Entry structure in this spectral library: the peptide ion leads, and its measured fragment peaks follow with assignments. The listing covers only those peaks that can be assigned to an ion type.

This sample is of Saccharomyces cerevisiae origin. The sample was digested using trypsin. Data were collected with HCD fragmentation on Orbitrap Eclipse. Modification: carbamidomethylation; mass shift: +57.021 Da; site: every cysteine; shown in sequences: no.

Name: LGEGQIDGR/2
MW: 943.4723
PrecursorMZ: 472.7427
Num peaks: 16
159.08 6 int(GE-CO)
171.11 15 b2
186.09 7 int(GQ)
187.07 10 int(GE)
201.12 11 int(ID-CO)
229.12 6 int(ID)
232.14 50 y2
300.15 6 b3
347.17 27 y3
460.25 32 y4
588.31 11 y5
628.30 6 y6-NH3
645.33 68 y6
774.37 31 y7
813.38 6 y8-H2O
831.39 100 y8
ID confidence: 99%

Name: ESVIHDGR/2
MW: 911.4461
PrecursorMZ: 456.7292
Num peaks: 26
158.09 3 y1-NH3
175.12 6 y1
189.09 7 a2
199.07 18 b2-H2O
217.08 11 b2
223.16 1 int(IH-CO)
232.14 53 y2
242.62 46 y4++
251.15 4 int(IH)
253.09 5 int(HD)
298.14 21 b3-H2O
299.16 28 y5++
316.15 8 b3
347.17 34 y3
348.69 9 y6++
392.21 10 y7++
447.72 36 parent-H2O++
467.20 3 y4-NH3
484.22 100 y4
548.28 3 b5-H2O
580.28 3 y5-NH3
597.31 66 y5
663.31 3 b6-H2O
681.31 3 b6
696.38 17 y6
783.41 5 y7
ID confidence: 99%

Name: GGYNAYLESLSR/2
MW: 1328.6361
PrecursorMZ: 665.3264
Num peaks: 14
175.12 9 y1
278.11 25 b3
349.15 9 int(YNA)
375.13 12 b4-NH3
446.17 14 b5-NH3
462.27 25 y4
463.19 11 b5
591.31 45 y5
704.39 82 y6
867.45 100 y7
938.49 54 y8
1035.52 9 y9-NH3
1052.53 25 y9
1053.53 27 y9 iso1
ID confidence: 99%